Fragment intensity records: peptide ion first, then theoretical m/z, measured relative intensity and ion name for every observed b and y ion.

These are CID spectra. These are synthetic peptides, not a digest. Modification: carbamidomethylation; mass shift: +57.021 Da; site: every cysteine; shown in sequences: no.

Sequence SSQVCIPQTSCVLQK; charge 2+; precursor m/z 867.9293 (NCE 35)
275.1714 1 [y2]
303.1299 1 [b3]
388.2554 2 [y3]
402.1983 3 [b4]
418.2207 1 [y7^2]
482.2500 1 [y8^2]
487.3239 1 [y4]
530.7764 1 [y9^2]
562.2290 4 [b5]
587.3184 1 [y10^2]
647.3545 5 [y5]
667.3338 1 [y11^2]
675.3130 22 [b6]
716.8680 2 [y12^2]
734.3865 4 [y6]
772.3658 2 [b7]
780.8973 3 [y13^2]
824.4133 1 [y14^2]
835.4342 4 [y7]
900.4244 1 [b8]
963.4928 1 [y8]
1001.4720 2 [b9]
1060.5455 100 [y9]
1088.5040 1 [b10]
1173.6296 9 [y10]
1248.5348 1 [b11]
1333.6603 12 [y11]
1347.6031 2 [b12]
1432.7286 2 [y12]
1460.6873 2 [b13]
1560.7872 1 [y13]
1588.7458 2 [b14]

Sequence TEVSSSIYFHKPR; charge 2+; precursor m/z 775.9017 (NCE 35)
231.0975 6 [b2]
272.1717 28 [y2]
330.1660 7 [b3]
400.2667 30 [y3]
417.1980 3 [b4]
424.2323 1 [y6^2]
480.7743 1 [y7^2]
504.2300 2 [b5]
524.2903 5 [y8^2]
537.3256 43 [y4]
567.8063 7 [y9^2]
576.2720 3 [b10^2]
591.2620 3 [b6]
611.3224 39 [y10^2]
640.3195 1 [b11^2]
660.8566 100 [y11^2]
684.3940 44 [y5]
688.8459 1 [b12^2]
704.3461 4 [b7]
725.3779 6 [y12^2]
847.4573 75 [y6]
867.4094 3 [b8]
960.5414 27 [y7]
1014.4778 5 [b9]
1047.5735 27 [y8]
1134.6055 23 [y9]
1151.5367 27 [b10]
1221.6375 29 [y10]
1279.6317 42 [b11]
1320.7059 10 [y11]
1376.6844 1 [b12]
1449.7485 1 [y12]

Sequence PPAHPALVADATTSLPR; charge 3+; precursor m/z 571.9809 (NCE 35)
175.1190 4 [y1]
195.1128 1 [b2]
250.6344 2 [b5^2]
266.1499 2 [b3]
272.1717 69 [y2]
286.1530 15 [b6^2]
287.1714 4 [y5^2]
337.6952 5 [y6^2]
342.6950 47 [b7^2]
373.2138 1 [y7^2]
385.2558 56 [y3]
392.2292 80 [b8^2]
403.2088 14 [b4]
427.7478 58 [b9^2]
430.7273 3 [y8^2]
466.2458 9 [y9^2]
472.2878 87 [y4]
485.2613 100 [b10^2]
500.2616 2 [b5]
515.7800 4 [y10^2]
520.7798 94 [b11^2]
571.2987 1 [b6]
571.3036 1 [b12^2]
573.3355 1 [y5]
607.8406 3 [y12^2]
621.8275 26 [b13^2]
656.3670 36 [y13^2]
665.3435 75 [b14^2]
674.3832 85 [y6]
684.3828 27 [b7]
721.8856 88 [b15^2]
745.4203 23 [y7]
760.4150 1 [y15^2]
770.4119 5 [b16^2]
783.4512 37 [b8]
808.9414 1 [y16^2]
854.4883 16 [b9]
860.4472 30 [y8]
931.4843 19 [y9]
969.5153 13 [b10]
1030.5527 3 [y10]
1040.5524 9 [b11]
1141.6000 1 [b12]
1143.6368 1 [y11]
1311.7267 1 [y13]

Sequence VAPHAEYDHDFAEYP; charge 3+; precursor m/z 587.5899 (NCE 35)
171.1128 1 [b2]
203.1159 1 [b4^2]
268.1656 1 [b3]
279.1339 4 [y2]
303.1557 1 [b6^2]
384.6874 1 [b7^2]
405.2245 1 [b4]
408.1765 1 [y3]
439.6876 1 [y7^2]
442.2009 1 [b8^2]
476.2616 1 [b5]
479.2137 1 [y4]
497.2010 1 [y8^2]
568.2438 1 [b10^2]
578.7327 7 [y9^2]
605.3042 1 [b6]
626.2820 1 [y5]
641.7780 1 [b11^2]
643.2540 1 [y10^2]
677.2966 2 [b12^2]
678.7726 1 [y11^2]
741.8179 21 [b13^2]
747.3021 1 [y12^2]
768.3675 1 [b7]
795.8284 3 [y13^2]
823.3495 100 [b14^2]
831.3470 1 [y14^2]
878.3679 1 [y7]
883.3945 1 [b8]
993.3948 1 [y8]
1020.4534 1 [b9]
1135.4803 1 [b10]
1156.4581 1 [y9]
1282.5487 1 [b11]
1285.5007 1 [y10]
1353.5858 1 [b12]
1356.5378 1 [y11]
1482.6284 1 [b13]

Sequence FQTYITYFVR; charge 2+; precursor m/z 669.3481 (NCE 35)
274.1874 4 [y2]
276.1343 35 [b2]
343.1870 1 [y5^2]
377.1819 12 [b3]
421.2558 18 [y3]
481.2607 1 [y7^2]
540.2453 8 [b4]
584.3191 17 [y4]
595.8138 4 [y9^2]
653.3293 21 [b5]
685.3668 42 [y5]
754.3770 5 [b6]
798.4509 34 [y6]
917.4404 17 [b7]
961.5142 34 [y7]
1062.5619 100 [y8]
1064.5088 5 [b8]
1163.5771 3 [b9]
1190.6205 1 [y9]

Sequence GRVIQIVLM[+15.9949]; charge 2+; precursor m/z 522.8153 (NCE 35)
166.0532 26 [y1]
214.1299 1 [b2]
279.1373 75 [y2]
313.1983 1 [b3]
334.2161 1 [b6^2]
378.2057 38 [y3]
383.7503 8 [b7^2]
426.2823 14 [b4]
440.2924 16 [b8^2]
491.2898 22 [y4]
494.3046 2 [y8^2]
554.3409 16 [b5]
619.3484 8 [y5]
667.4250 49 [b6]
732.4324 1 [y6]
766.4934 100 [b7]
831.5009 1 [y7]
879.5775 68 [b8]

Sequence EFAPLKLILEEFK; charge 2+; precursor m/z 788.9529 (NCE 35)
277.1183 7 [b2]
294.1812 23 [y2]
343.6972 1 [b6^2]
348.1554 5 [b3]
400.2393 3 [b7^2]
423.2238 16 [y3]
445.2082 1 [b4]
446.2629 2 [y7^2]
510.3104 2 [y8^2]
513.3233 2 [b9^2]
552.2664 19 [y4]
558.2922 6 [b5]
566.8525 9 [y9^2]
615.3788 100 [y10^2]
642.3659 6 [b11^2]
650.8974 48 [y11^2]
665.3505 23 [y5]
686.3872 3 [b6]
715.9001 2 [b12^2]
724.4316 48 [y12^2]
778.4345 31 [y6]
799.4713 4 [b7]
891.5186 36 [y7]
912.5553 11 [b8]
1019.6136 25 [y8]
1025.6394 7 [b9]
1132.6976 10 [y9]
1154.6820 8 [b10]
1229.7504 59 [y10]
1283.7246 23 [b11]
1300.7875 8 [y11]
1430.7930 5 [b12]